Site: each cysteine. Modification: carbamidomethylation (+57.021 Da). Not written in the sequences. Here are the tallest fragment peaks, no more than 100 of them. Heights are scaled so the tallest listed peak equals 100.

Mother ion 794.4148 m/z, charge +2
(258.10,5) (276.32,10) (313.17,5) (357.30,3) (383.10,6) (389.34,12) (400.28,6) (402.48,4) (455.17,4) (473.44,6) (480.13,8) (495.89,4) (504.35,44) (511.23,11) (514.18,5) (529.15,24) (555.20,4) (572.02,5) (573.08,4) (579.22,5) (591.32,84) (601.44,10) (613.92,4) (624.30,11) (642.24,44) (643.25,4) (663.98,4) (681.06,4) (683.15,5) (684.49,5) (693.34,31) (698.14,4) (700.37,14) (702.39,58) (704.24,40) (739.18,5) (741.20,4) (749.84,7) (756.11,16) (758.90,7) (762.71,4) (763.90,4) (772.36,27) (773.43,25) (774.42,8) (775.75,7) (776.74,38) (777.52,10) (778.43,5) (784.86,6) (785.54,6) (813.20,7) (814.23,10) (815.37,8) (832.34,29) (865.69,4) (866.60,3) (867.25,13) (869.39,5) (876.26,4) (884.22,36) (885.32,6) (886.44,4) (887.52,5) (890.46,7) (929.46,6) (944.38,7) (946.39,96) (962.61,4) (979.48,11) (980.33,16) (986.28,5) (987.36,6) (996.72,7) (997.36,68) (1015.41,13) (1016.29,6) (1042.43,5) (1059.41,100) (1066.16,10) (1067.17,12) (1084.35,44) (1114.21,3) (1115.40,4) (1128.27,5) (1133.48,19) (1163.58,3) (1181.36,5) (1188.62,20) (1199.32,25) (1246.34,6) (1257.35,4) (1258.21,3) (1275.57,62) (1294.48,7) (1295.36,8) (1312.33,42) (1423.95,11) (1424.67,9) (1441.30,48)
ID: AIQSELNQISDIEK
Assignment confidence: very high
Theoretical neutral mass: 1586.8152 Da
Precursor error: -0.1 ppm
Intensity explained: 66%
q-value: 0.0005
Residues whose order the peaks leave open: E13-K14
Peaks accounted for: y2-H2O 258.10; y2 276.32; b3 313.17; b4-NH3 383.10; y3 389.34; b4 400.28; y4 504.35; b5-H2O 511.23; b5 529.15; y5 591.32; b6-H2O 624.30; b6 642.24; b6 isotope 643.25; y12++ 702.39; y6 704.24; b7-NH3 739.18; b7 756.11; y13++ 758.90; y7-H2O 814.23; y7 832.34; b8-NH3 867.25; b8 884.22; b8 isotope 885.32; y8 946.39; b9-H2O 979.48; b9-NH3 980.33; b9 997.36; y9-NH3 1042.43; y9 1059.41; b10 1084.35; b11-H2O 1181.36; y10 1188.62; b11 1199.32; y11 1275.57; b12-H2O 1294.48; b12 1312.33; b13-NH3 1424.67

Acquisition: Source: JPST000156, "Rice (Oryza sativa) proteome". Sample source (organism): Oryza sativa. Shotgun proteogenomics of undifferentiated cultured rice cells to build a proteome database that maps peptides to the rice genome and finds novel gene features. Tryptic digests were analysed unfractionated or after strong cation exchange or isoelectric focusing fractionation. Sample details: material: undifferentiated cultured cells; extract: tryptic digest; fraction: SCX fraction 2. Proteins were subjected to digestion with trypsin. MS/MS acquired on LTQ Orbitrap. Expect fragment mass errors of up to 0.5 m/z.